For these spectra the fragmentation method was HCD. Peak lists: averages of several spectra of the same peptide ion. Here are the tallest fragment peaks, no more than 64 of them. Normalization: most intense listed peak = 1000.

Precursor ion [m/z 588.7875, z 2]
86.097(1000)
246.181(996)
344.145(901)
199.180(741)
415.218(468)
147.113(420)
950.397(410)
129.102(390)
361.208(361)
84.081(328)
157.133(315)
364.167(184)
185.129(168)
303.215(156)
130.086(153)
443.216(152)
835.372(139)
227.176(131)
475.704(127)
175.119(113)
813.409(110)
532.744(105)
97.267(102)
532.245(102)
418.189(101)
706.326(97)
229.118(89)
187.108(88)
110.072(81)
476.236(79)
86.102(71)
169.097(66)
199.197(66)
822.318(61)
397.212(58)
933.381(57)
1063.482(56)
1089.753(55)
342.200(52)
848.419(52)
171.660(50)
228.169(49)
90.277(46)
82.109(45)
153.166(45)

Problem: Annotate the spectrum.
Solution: 147.11 = y1 +K, 364.17 = y3 +C(+57.02)G, 706.33 = y6 +ARD, 835.37 = y7 +E, 418.19 = y7(2+), 950.40 = y8 +D, 475.70 = y8(2+), 1063.48 = y9 +I, 532.25 = y9(2+), 227.18 = b2 +LI, 342.20 = b3 +D, 813.41 = b7, 129.10 = y1-H2O, 130.09 = y1-NH3, 187.11 = y2-NH3, 199.18 = a2, 229.12 = int. ID, 84.08 = imm(K-NH3), 86.10 = imm(L/I), 532.74 = y9(2+) iso1

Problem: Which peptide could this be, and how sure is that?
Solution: LIDEARDC(+57.02)GK
Certainty: secure, 99%